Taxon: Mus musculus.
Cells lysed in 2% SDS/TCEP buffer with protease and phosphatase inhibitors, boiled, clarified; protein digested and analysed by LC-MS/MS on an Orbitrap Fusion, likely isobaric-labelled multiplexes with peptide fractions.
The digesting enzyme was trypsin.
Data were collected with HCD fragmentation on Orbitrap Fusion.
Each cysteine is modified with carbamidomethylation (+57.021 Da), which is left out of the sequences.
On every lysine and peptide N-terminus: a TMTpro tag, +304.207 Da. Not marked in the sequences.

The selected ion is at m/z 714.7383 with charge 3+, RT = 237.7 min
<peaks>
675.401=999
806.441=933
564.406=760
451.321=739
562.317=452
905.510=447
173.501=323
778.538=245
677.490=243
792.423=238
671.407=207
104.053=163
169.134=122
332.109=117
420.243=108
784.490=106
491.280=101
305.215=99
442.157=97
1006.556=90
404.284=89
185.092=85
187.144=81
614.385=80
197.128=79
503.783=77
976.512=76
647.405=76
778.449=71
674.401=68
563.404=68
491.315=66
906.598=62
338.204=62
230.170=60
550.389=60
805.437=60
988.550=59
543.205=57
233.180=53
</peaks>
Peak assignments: 104.053: immonium M, 305.215: tag ion, 332.109: int TN(+0.98)D, 420.243: b1, 451.321: y1, 491.280: b2, 562.317: b3, 564.406: y2, 647.405: a4, 675.401: b4, 677.490: y3, 778.449: a5, 778.538: y4, 806.441: b5, 905.510: b6, 906.598: y6, 988.550: b7-H2O, 1006.556: b7
Leading candidate: DAALMVTN(+0.98)DGATILK (probable, 85%); or DAALMVTNDGATILK with an M+1 precursor (outside chance, 10%)
Molecular formula: C81[13C]14H162N18[15N]4O30S; Calculated monoisotopic mass: 2141.1899 Da; Mass error: +1.5 ppm; Explained intensity: 72%; Protein: T-complex protein 1 subunit beta (Cct2, P80314); Protein's organism: Mus musculus; Order not shown by the fragments: N8-D9, G10-A11